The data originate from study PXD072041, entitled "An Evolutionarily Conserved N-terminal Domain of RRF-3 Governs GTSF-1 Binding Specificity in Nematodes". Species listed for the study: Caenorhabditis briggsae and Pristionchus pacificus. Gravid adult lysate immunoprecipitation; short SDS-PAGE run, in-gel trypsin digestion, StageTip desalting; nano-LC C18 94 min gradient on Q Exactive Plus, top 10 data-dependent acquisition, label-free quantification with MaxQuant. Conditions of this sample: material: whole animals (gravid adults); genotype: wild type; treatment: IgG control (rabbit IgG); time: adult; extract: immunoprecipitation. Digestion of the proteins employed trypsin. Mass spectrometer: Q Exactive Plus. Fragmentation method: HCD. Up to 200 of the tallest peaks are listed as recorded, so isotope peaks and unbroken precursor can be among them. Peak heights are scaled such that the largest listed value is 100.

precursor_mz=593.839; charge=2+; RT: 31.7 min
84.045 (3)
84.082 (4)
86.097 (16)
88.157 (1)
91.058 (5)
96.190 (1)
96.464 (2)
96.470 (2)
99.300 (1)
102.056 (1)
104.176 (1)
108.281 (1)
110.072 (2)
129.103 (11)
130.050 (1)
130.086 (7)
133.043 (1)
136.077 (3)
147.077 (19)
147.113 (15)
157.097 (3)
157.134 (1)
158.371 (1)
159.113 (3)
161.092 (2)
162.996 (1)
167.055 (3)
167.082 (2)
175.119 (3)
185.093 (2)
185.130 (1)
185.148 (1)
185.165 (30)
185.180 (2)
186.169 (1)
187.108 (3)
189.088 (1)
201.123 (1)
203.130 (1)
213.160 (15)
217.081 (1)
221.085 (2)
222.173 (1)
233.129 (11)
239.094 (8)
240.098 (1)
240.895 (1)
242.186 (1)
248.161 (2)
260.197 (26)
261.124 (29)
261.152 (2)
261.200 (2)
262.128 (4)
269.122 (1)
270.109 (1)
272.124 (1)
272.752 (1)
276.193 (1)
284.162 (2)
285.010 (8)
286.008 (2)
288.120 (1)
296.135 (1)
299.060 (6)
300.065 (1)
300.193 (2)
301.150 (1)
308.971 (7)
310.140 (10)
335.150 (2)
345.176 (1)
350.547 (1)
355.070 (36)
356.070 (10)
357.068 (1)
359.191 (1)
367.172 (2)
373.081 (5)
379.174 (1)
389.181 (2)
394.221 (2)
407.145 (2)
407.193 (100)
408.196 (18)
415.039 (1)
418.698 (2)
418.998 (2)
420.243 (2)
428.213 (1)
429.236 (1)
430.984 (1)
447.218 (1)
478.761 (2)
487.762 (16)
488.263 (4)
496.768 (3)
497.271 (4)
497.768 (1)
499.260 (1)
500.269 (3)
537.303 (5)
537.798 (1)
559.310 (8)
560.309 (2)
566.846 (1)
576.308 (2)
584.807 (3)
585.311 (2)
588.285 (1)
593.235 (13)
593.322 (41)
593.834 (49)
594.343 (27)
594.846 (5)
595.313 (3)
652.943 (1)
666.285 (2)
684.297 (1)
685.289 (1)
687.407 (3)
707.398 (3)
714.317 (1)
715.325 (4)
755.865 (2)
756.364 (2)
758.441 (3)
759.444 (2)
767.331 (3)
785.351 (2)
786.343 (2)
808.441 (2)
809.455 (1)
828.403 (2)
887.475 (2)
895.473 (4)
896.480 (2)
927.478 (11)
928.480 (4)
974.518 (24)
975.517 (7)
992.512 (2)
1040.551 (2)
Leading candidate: LVSEAKPSDIK
ID confidence: 99%
Modified residues: none | Formula: C52H91N13O18 | Calculated mass: 1185.6605 Da | Explained intensity: 35% | Backbone bonds with an ion: 8 of 10 | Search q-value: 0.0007 | From protein: Nra-4 (WBGene00092159, A0A8R1Y7I9) | Organism: Pristionchus pacificus
Peak annotations: 147.113 = y1 +K, 260.197 = y2 +I, 559.310 = y5 +PSD, 687.407 = y6 +K, 758.441 = y7 +A, 887.475 = y8 +E, 974.518 = y9 +S, 487.762 = y9(2+), 537.303 = y10(2+) +V, 213.160 = b2 +LV, 300.193 = b3 +S, 429.236 = b4 +E, 500.269 = b5 +A, 927.478 = b9, 129.103 = y1-H2O, 130.086 = y1-NH3, 242.186 = y2-H2O, 478.761 = y9-H2O(2+), 185.165 = a2, 593.834 = precursor(2+), 270.109 = internal SEA-H2O, 288.120 = internal SEA, 428.213 = internal KPSD, 84.045 = E-H2O immonium, 84.082 = K-NH3 immonium, 86.097 = L/I immonium, 102.056 = E immonium, 186.169 = a2 M+1, 261.200 = y2 M+1, 488.263 = y9(2+) M+1, 560.309 = y5 M+1, 759.444 = y7 M+1, 928.480 = b9 M+1, 975.517 = y9 M+1